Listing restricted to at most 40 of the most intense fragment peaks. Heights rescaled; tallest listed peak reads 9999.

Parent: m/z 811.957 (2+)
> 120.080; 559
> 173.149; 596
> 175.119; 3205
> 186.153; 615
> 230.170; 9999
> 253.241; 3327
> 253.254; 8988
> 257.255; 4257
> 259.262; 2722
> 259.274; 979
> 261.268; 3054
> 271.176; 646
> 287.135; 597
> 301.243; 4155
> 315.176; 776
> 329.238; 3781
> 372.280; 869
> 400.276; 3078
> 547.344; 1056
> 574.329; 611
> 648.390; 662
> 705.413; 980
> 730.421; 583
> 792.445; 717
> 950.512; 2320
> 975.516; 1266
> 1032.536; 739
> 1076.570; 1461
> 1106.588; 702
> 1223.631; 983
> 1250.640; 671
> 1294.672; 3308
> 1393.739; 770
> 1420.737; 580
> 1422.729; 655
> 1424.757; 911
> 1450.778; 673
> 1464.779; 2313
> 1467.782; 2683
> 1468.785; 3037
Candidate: [+229.1629]-VAFTGSTGVGQTLR
Assignment confidence: high, 99%
Modifications: a TMT 6/10/11-plex tag on the N-terminus | Bonds covered: 10 of 13 | Protein: Aldehyde dehydrogenase (NAD+) (MGAL_10B059249, A0A8B6EPI5) | Position in protein: 251-264 | Measured neutral mass: 1621.899 Da | Order not fixed by the main ion series: G10-L13
Peaks accounted for:
> 120.080; 559 [immonium F]
> 173.149; 596 [n/a]
> 175.119; 3205 [y1]
> 186.153; 615 [n/a]
> 230.170; 9999 [whole tag]
> 253.241; 3327 [n/a]
> 253.254; 8988 [n/a]
> 257.255; 4257 [n/a]
> 259.262; 2722 [n/a]
> 259.274; 979 [n/a]
> 261.268; 3054 [n/a]
> 271.176; 646 [y2-NH3]
> 287.135; 597 [internal GQT]
> 301.243; 4155 [a1]
> 315.176; 776 [n/a]
> 329.238; 3781 [b1]
> 372.280; 869 [a2]
> 400.276; 3078 [b2]
> 547.344; 1056 [b3]
> 574.329; 611 [y5]
> 648.390; 662 [b4]
> 705.413; 980 [b5]
> 730.421; 583 [y7]
> 792.445; 717 [b6]
> 950.512; 2320 [b8]
> 975.516; 1266 [y10]
> 1032.536; 739 [n/a]
> 1076.570; 1461 [y11]
> 1106.588; 702 [n/a]
> 1223.631; 983 [y12]
> 1250.640; 671 [n/a]
> 1294.672; 3308 [y13]
> 1393.739; 770 [n/a]
> 1420.737; 580 [n/a]
> 1422.729; 655 [n/a]
> 1424.757; 911 [n/a]
> 1450.778; 673 [n/a]
> 1464.779; 2313 [n/a]
> 1467.782; 2683 [n/a]
> 1468.785; 3037 [n/a]

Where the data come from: Organism of origin: Mytilus galloprovincialis. Recorded for this sample: material: oocytes; multiplexed conditions: seawater control, DMSO 1.5 M, ethylene glycol 1.5 M, each cryoprotectant with flash freezing or monitored slow freezing; fraction: 7. Enzymatic digestion was performed using trypsin. The experiment used LTQ Orbitrap Elite as its mass spectrometer.